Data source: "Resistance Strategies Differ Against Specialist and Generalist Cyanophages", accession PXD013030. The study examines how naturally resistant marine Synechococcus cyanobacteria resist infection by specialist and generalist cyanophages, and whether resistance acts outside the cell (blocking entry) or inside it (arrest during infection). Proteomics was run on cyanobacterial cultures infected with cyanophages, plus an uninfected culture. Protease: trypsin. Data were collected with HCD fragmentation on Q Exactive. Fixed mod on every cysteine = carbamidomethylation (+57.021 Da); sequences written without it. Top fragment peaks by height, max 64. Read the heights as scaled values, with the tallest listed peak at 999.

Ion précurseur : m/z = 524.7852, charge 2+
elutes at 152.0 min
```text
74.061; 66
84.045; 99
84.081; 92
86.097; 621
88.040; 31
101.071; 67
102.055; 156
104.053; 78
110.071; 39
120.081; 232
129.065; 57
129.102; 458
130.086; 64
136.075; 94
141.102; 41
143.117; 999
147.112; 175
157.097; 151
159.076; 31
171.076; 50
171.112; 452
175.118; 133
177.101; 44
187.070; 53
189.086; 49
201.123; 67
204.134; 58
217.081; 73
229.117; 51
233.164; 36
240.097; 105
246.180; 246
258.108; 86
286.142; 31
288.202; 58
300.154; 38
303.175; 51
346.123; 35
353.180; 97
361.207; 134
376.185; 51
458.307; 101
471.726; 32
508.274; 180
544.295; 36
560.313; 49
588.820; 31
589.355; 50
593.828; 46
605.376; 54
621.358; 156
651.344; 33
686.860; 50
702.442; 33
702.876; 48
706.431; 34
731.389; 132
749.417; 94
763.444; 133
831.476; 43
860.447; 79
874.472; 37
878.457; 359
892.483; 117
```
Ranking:
1) AVEQLFDVK [99%]
Mass error: -4.0 ppm; Cleavages seen: 7 of 8; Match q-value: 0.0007; Measured neutral mass: 1047.556 Da
Assignments: immonium E-H2O (84.045); immonium K-NH3 (84.081); immonium L/I (86.097); immonium D (88.040); immonium Q (101.071); immonium E (102.055); immonium F (120.081); y_1-H2O (129.102); y_1-NH3 (130.086); a_2 (143.117); y_1 (147.112); b_2 (171.112); int. VE-CO (201.123); int. VE (229.117); int. EQ-H2O (240.097); y_2 (246.180); int. EQ (258.108); b_3 (300.154); y_3 (361.207); int. LFD (376.185); y_4 (508.274); y_5 (621.358); y_6 (749.417); y_7-H2O (860.447); y_7 (878.457)